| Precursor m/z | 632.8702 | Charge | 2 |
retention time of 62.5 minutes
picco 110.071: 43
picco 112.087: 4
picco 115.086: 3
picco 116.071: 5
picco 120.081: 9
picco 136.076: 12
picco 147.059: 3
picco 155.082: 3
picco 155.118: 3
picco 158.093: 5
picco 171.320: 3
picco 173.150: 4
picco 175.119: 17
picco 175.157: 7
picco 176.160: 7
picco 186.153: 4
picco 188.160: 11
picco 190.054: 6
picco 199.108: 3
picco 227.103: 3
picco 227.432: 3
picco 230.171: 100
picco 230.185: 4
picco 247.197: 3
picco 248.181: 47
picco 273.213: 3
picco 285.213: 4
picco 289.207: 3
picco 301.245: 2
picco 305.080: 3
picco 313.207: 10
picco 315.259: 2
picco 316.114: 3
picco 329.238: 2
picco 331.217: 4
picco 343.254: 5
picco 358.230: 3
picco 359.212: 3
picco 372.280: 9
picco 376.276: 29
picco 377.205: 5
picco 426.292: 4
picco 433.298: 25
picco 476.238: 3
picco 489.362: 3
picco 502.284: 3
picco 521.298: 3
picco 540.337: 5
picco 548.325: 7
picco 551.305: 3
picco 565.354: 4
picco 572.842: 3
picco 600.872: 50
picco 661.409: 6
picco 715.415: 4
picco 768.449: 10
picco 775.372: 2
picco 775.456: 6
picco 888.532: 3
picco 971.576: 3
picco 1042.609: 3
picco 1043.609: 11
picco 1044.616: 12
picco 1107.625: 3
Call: [+229.1629]-M[+15.9949]INIDGK[+229.1629]
P(correct): 90%
Close rivals: none
Chemical formula: C49[13C]8H99N11[15N]2O16S; Explained intensity: 43%; Backbone bonds with an ion: 6 of 6; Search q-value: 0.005; Species: Homo sapiens; Observed mass: 1263.726 Da; Order not fixed by the main ion series: none
Annotation: [(230.17, "tag ion"), (376.28, "y1"), (377.21, "b1"), (426.29, "b2-CH4SO"), (433.30, "y2"), (540.34, "b3-CH4SO"), (548.33, "y3"), (600.87, "precursor-CH4SO^2"), (661.41, "y4"), (768.45, "b5-CH4SO"), (775.46, "y5"), (888.53, "y6")]

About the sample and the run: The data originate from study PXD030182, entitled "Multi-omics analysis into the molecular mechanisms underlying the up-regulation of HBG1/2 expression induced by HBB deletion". The analysed material came from Homo sapiens. Sample conditions: strain: HUDEP2; material: cells; mixed conditions: wild type and HBB knockout. Protein cleavage by trypsin. Setup: LTQ Orbitrap, HCD.